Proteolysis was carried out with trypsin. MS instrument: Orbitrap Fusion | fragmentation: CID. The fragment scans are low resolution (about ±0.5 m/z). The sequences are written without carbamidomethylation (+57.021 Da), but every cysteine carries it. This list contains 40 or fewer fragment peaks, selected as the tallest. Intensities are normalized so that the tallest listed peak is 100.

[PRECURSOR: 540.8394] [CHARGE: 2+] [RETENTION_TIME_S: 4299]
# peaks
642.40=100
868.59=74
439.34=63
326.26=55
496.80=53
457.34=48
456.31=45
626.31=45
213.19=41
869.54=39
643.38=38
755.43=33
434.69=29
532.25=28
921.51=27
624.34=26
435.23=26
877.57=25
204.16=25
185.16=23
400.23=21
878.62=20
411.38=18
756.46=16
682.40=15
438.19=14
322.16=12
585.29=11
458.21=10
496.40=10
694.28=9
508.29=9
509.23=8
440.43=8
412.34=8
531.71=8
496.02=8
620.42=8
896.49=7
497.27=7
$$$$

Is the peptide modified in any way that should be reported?
No.

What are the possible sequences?
LVLLGQPGVGK (confident, 99%)

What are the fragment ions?
204.16 (y2) | 457.34 (y5) | 585.29 (y6) | 642.40 (y7) | 322.16 (y7^2) | 755.43 (y8) | 868.59 (y9) | 434.69 (y9^2) | 213.19 (b2) | 326.26 (b3) | 439.34 (b4) | 496.40 (b5) | 624.34 (b6) | 877.57 (b9) | 185.16 (a2) | 411.38 (a4) | 531.71 (precursor-H2O^2) | 440.43 (b4 13C) | 458.21 (y5 13C) | 643.38 (y7 13C) | 756.46 (y8 13C) | 869.54 (y9 13C)

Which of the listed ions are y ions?
y2, y5, y6, y7, y8 and y9.

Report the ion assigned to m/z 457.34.
That's y5 at m/z 457.34, in other words the last 5 residues (PGVGK), charge 1+.

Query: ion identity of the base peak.
m/z: 642.40 | Ion: y7 | Description: the last 7 residues (GQPGVGK), charge 1+